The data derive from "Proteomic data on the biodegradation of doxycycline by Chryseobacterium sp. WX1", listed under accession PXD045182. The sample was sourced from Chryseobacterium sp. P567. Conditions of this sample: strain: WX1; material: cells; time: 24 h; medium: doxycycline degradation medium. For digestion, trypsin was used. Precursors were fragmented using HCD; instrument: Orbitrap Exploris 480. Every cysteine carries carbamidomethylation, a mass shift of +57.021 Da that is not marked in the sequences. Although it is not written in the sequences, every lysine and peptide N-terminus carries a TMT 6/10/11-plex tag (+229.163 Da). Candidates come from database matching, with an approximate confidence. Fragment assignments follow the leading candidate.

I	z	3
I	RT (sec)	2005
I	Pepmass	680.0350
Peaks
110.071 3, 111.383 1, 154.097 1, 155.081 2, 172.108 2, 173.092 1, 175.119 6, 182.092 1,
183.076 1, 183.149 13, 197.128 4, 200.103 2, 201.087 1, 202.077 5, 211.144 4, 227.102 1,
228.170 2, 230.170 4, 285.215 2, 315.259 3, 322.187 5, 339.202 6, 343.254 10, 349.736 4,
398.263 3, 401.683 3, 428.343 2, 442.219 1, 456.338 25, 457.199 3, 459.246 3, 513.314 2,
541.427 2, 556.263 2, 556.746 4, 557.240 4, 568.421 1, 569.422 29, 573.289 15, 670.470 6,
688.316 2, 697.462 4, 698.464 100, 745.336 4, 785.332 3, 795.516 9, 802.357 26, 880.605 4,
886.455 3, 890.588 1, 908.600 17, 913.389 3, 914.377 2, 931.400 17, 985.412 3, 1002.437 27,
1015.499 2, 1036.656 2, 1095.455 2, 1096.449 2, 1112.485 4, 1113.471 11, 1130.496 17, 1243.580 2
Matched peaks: 175.119 = y1 +R, 322.187 = y2 +F, 459.246 = y3 +H, 573.289 = y4 +N, 688.316 = y5 +D, 745.336 = y6 +G, 802.357 = y7 +G, 401.683 = y7++, 931.400 = y8 +E, 1002.437 = y9 +A, 1130.496 = y10 +Q, 1243.580 = y11 +I, 343.254 = b1 +I, 456.338 = b2 +I, 569.422 = b3 +I, 698.464 = b4 +E, 795.516 = b5 +P, 908.600 = b6 +I, 1036.656 = b7 +Q, 442.219 = y3-NH3, 556.263 = y4-NH3, 785.332 = y7-NH3, 913.389 = y8-H2O, 914.377 = y8-NH3, 457.199 = y8-H2O++, 985.412 = y9-NH3, 1112.485 = y10-H2O, 1113.471 = y10-NH3, 556.746 = y10-H2O++, 557.240 = y10-NH3++, 890.588 = b6-H2O, 315.259 = a1, 428.343 = a2, 541.427 = a3, 670.470 = a4, 880.605 = a6, 172.108 = int(QA-CO), 173.092 = int(AE-CO), 183.076 = int(AE-H2O), 183.149 = int(PI-CO), 200.103 = int(QA), 201.087 = int(AE), 211.144 = int(PI), 227.102 = int(EP), 339.202 = int(PIQ), 110.071 = imm(H), 230.170 = whole tag
Peptide: IIIEPIQAEGGDNHFR (near certain)
Elemental formula: C88[13C]4H145N24[15N]O27 | Monoisotopic mass: 2037.0846 Da | Precursor error: -0.7 ppm | Bonds covered: 15 of 15 | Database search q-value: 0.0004 | Measured neutral mass: 2037.083 Da | Specificity: one end was not made by the enzyme | Residues the ladder does not order: none